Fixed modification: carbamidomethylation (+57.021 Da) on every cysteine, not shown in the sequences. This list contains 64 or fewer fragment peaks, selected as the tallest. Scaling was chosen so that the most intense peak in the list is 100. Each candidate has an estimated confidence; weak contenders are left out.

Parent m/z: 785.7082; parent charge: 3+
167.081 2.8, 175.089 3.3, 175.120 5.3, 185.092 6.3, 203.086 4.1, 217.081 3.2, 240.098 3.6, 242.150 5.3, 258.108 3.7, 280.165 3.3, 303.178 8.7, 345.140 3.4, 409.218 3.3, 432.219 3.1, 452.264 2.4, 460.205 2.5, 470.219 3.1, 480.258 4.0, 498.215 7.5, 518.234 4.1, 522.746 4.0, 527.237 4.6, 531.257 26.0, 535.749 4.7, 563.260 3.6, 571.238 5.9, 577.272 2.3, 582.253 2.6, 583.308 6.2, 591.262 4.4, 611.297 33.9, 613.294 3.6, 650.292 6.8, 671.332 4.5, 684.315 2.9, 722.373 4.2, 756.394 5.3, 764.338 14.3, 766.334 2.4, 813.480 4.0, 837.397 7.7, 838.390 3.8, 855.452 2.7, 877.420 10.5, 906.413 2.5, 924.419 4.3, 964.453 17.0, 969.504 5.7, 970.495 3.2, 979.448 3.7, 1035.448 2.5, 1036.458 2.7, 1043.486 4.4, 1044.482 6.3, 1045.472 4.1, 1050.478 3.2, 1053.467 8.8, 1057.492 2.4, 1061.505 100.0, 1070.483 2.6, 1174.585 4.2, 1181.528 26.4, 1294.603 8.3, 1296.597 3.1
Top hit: MAASHLPESEQIPSLNSMEQR (high)
Modifications: none
Chemical formula: C97H159N29O35S2
Monoisotopic mass: 2354.0995 Da
Precursor mass error: +1.4 ppm
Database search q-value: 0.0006
Neutral mass: 2354.103 Da
Peak identities: int PS-H2O = 167.081 | a2 = 175.089 | y1 = 175.120 | int PS = 185.092 | b2 = 203.086 | int ES = 217.081 | int EQ-H2O = 240.098 | int QI = 242.150 | int EQ = 258.108 | y2 = 303.178 | int SEQ = 345.140 | int ASHL = 409.218 | y3 = 432.219 | a5 = 470.219 | b5 = 498.215 | b10-H2O 2+ = 518.234 | y9-NH3 2+ = 522.746 | b10 2+ = 527.237 | y9 2+ = 531.257 | y4 = 563.260 | int PESEQ = 571.238 | b11 2+ = 591.262 | b6 = 611.297 | y5 = 650.292 | int PESEQI = 684.315 | y6 = 764.338 | b8 = 837.397 | y7 = 877.420 | b9-H2O = 906.413 | b9 = 924.419 | y8 = 964.453 | b10-H2O = 1035.448 | b10-H2O isotope = 1036.458 | y9-H2O = 1043.486 | y9-NH3 = 1044.482 | b10 = 1053.467 | y9 = 1061.505 | y10 = 1174.585 | b11 = 1181.528 | b12 = 1294.603

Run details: The digestion used trypsin. Fragmentation mode: HCD.